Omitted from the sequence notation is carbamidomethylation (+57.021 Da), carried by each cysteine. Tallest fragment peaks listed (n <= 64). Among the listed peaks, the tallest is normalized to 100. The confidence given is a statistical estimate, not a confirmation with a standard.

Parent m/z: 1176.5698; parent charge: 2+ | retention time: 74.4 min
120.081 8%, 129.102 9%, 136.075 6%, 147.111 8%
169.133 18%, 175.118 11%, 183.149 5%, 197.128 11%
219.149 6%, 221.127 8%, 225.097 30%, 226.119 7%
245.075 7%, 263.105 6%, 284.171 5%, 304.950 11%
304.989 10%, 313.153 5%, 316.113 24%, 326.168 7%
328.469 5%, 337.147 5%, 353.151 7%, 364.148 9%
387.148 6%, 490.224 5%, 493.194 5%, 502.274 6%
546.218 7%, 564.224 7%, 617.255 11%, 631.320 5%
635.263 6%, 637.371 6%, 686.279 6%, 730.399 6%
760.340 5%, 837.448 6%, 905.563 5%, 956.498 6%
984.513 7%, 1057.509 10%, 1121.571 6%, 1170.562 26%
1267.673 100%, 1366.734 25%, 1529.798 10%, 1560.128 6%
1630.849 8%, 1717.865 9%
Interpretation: TFDEAASTYVPIAQQVEAFHK
Probability correct: 99%
Monoisotopic mass: 2351.1434 Da | Bonds covered: 13 of 20 | Protein: Targeting protein for Xklp2 (Tpx2, A2APB8) | Measured neutral mass: 2351.125 Da | Order not shown by the fragments: T1-D3, P11-Q15, A18-F19
Fragment matches:
  120.081 Imm-F
  129.102 y1-H2O
  136.075 Imm-Y
  147.111 y1
  169.133 int. VP-CO
  197.128 int. VP
  221.127 a2
  245.075 int. DE
  284.171 y2
  316.113 int. DEA
  364.148 b3
  387.148 int. DEAA
  493.194 b4
  502.274 y4
  546.218 b5-H2O
  564.224 b5
  617.255 b6-H2O
  631.320 y5
  635.263 b6
  730.399 y6
  1267.673 y11
  1366.734 y12
  1529.798 y13
  1630.849 y14
  1717.865 y15

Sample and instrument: Species sampled: Mus musculus. Recorded for this sample: material: male germ cells; fraction: fraction 2. The protein sample was treated with trypsin for digestion. MS2 spectra: HCD, acquired on Q Exactive HF.